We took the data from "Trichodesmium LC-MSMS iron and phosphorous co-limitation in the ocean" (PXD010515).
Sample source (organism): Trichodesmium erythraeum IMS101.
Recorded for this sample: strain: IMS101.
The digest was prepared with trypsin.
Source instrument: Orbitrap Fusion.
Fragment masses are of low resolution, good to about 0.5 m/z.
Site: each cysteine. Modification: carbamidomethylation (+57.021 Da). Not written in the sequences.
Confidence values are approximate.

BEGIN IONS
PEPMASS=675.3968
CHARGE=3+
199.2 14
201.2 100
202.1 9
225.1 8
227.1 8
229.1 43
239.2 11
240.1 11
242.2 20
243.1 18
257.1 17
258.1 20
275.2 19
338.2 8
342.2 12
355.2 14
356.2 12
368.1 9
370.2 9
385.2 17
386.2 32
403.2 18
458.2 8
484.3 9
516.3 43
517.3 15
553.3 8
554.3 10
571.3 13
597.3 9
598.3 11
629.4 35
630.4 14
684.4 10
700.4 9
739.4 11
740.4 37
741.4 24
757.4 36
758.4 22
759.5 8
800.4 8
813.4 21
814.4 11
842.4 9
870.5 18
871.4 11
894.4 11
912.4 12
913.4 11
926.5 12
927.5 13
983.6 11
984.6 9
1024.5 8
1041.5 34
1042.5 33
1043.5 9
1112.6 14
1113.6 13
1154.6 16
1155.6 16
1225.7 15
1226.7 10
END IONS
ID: DLLSQNKLELLQLLQQK
ID confidence: very strong
Alternative assignments: none
Formula: C90H158N24O28
Theoretical neutral mass: 2023.1677 Da
Share of listed intensity explained: 61%
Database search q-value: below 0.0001
From protein: AMP-dependent synthetase and ligase (Tery_3820, Q10Y10)
Protein positions: 39-55
Observed mass: 2023.169 Da
Stretches of unproven order: D1-L2, S4-K7, Q16-K17
Peaks accounted for: 201.2 is a2 | 229.1 is b2 | 257.1 is y2-H2O | 258.1 is y2-NH3 | 275.2 is y2 | 342.2 is b3 | 385.2 is y3-H2O | 386.2 is y3-NH3 | 403.2 is y3 | 516.3 is y4 | 517.3 is y4 isotope | 629.4 is y5 | 630.4 is y5 isotope | 739.4 is y6-H2O | 740.4 is y6-NH3 | 757.4 is y6 | 758.4 is y6 isotope | 870.5 is y7 | 871.4 is y7 isotope | 894.4 is b8-H2O | 912.4 is b8 | 983.6 is y8 | 984.6 is y8 isotope | 1024.5 is b9-NH3 | 1041.5 is b9 | 1112.6 is y9 | 1154.6 is b10 | 1225.7 is y10 | 1226.7 is y10 isotope